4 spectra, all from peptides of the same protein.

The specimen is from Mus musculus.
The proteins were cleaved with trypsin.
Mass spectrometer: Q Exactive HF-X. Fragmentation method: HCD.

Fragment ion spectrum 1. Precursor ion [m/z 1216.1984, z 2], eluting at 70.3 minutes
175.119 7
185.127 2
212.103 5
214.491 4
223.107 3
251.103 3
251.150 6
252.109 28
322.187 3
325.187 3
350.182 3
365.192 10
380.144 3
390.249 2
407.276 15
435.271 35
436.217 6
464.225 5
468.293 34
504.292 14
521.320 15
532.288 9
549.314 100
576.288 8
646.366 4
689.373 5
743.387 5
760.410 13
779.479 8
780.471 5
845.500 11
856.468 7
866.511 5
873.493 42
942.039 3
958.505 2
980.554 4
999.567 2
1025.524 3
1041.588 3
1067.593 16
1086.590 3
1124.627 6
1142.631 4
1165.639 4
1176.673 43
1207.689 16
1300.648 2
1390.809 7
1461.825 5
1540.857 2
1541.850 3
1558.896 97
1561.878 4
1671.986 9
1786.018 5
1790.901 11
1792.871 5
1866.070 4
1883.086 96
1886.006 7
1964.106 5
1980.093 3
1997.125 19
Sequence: LAIHNPNLPATLPVNSPTLPPVR, confident
Assigned peaks:
175.119	y1
185.127	b2
212.103	int(NP)
251.150	int(IH)
252.109	int(HN)
322.187	int(AIH)
325.187	int(PNL)
365.192	int(IHN)
407.276	a4
435.271	b4
468.293	y4
521.320	a5
532.288	b5-NH3
549.314	b5
646.366	b6
743.387	b7-NH3
760.410	b7
779.479	y7
845.500	a8
856.468	b8-NH3
866.511	y8
873.493	b8
942.039	y18++
980.554	y9
1041.588	b10
1067.593	y20++
1124.627	b11-H2O
1142.631	b11
1176.673	y11
1207.689	parent-NH3++
1390.809	y13
1558.896	y15
1671.986	y16
1786.018	y17
1866.070	y18-NH3
1883.086	y18
1964.106	b19
1980.093	y19-NH3
1997.125	y19

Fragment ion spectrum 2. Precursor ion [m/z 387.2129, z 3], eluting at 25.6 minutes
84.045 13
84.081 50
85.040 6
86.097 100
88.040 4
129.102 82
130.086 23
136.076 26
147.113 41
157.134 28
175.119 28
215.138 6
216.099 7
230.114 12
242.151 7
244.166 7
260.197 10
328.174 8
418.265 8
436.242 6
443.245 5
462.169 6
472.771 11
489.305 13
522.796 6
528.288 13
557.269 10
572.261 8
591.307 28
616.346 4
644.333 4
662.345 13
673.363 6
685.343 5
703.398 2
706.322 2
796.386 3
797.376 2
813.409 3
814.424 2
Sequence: SQRPCVTQIK, confident
Assigned peaks:
84.045	Q-NH3 immonium
84.081	K-NH3 immonium
86.097	L/I immonium
129.102	y1-H2O
130.086	y1-NH3
147.113	y1
216.099	b2
260.197	y2
472.771	y8++
489.305	y4
528.288	y9-NH3++
572.261	b5

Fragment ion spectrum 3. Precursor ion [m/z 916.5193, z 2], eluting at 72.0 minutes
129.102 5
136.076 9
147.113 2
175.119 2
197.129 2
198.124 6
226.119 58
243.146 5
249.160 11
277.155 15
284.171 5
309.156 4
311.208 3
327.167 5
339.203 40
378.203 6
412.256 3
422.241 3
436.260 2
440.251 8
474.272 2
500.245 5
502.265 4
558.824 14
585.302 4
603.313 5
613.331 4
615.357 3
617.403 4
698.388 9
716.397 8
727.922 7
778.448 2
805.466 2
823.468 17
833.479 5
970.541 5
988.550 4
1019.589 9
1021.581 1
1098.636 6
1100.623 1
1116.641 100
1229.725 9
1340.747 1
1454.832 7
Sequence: YLTPQLPPVPIISEHK, confident
Assigned peaks:
129.102	y1-H2O
136.076	Y immonium
147.113	y1
197.129	int(PV)
198.124	int(PQ-CO)
226.119	int(PQ)
249.160	a2
277.155	b2
284.171	y2
309.156	int(TPQ-H2O)
327.167	int(TPQ)
339.203	int(PQL)
378.203	b3
440.251	int(LTPQ)
500.245	y4
558.824	y10++
585.302	b5-H2O
603.313	b5
613.331	y5
617.403	int(PPVPII)
698.388	b6-H2O
716.397	b6
727.922	y13++
778.448	y14++
823.468	y7
1019.589	y9
1098.636	y10-H2O
1116.641	y10
1229.725	y11
1340.747	y12-NH3
1454.832	y13

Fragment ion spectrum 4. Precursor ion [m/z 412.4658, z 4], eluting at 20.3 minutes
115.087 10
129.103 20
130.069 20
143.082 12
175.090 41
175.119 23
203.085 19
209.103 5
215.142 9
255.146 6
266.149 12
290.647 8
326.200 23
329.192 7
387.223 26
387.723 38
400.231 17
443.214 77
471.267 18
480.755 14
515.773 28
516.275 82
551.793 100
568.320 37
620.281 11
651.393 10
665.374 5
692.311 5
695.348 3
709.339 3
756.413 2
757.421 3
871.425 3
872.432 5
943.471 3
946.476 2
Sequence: HAHHHPPAPPPAAGPR, confident
Assigned peaks:
175.119	y1
209.103	b2
255.146	y2-NH3
266.149	int(PPA)
329.192	y3
400.231	y4
443.214	b8++
471.267	y5
568.320	y6
620.281	b5
665.374	y7

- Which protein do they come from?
  Krueppel-like factor 5 (Klf5, Q9Z0Z7).

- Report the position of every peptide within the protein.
  HAHHHPPAPPPAAGPR (53-68), YLTPQLPPVPIISEHK (84-99), SQRPCVTQIK (142-151), LAIHNPNLPATLPVNSPTLPPVR (325-347).

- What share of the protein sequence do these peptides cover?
  They cover 15% of the protein, 65 of its 446 residues.